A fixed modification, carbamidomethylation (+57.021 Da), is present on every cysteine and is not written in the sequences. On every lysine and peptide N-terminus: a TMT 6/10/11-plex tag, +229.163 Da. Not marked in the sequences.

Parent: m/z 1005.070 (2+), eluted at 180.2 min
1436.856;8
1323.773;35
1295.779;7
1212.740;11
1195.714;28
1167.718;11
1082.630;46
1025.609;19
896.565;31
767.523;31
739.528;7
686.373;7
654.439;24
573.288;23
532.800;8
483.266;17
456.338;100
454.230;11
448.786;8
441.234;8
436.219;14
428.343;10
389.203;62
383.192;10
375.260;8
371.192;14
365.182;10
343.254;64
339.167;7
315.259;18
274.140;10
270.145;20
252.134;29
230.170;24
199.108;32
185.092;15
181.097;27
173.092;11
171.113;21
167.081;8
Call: IIPTLEEGLQLPSPTAT (0.99)
Mods: only the fixed ones | Molecular formula: C88[13C]4H154N19[15N]O29 | Monoisotopic mass: 2008.1295 Da | Explained intensity: 90% | Backbone bonds with an ion: 11 of 16 | Cleavage: one end was not made by the enzyme | Order not fixed by the main ion series: P3-T4, P12-S13, P14-T17
Matched peaks: 456.338 is b2+, 343.254 is b1+, 389.203 is y4+, 1082.630 is b8+, 1323.773 is b10+, 199.108 is int(PT), 767.523 is b5+, 896.565 is b6+, 252.134 is int(PTA-H2O), 1195.714 is b9+, 181.097 is int(PT-H2O), 654.439 is b4+, 230.170 is cleaved tag, 573.288 is y6+, 171.113 is int(GL), 270.145 is int(PTA), 1025.609 is b7+, 315.259 is a1+, 185.092 is int(PS), 371.192 is y4-H2O+, 1167.718 is a9+, 454.230 is int(PSPTA), 173.092 is y2-H2O+, 428.343 is a2+, 274.140 is y3-H2O+, 383.192 is int(PSPT), 441.234 is int(PTLE), 1436.856 is b11+, 167.081 is int(PS-H2O), 739.528 is a5+, 686.373 is y7+, 1295.779 is a10+

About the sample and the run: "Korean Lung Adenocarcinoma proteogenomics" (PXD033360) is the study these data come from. The biological source of the sample is Homo sapiens. Sample conditions: material: lung tissue; clinical group: never-smoker lung adenocarcinoma without EGFR or ALK alteration; extract: tryptic peptides, high-pH reversed-phase fraction, global proteome; fraction: 4. Enzymatic digestion was performed using trypsin. Spectra from Q Exactive, fragmentation method HCD.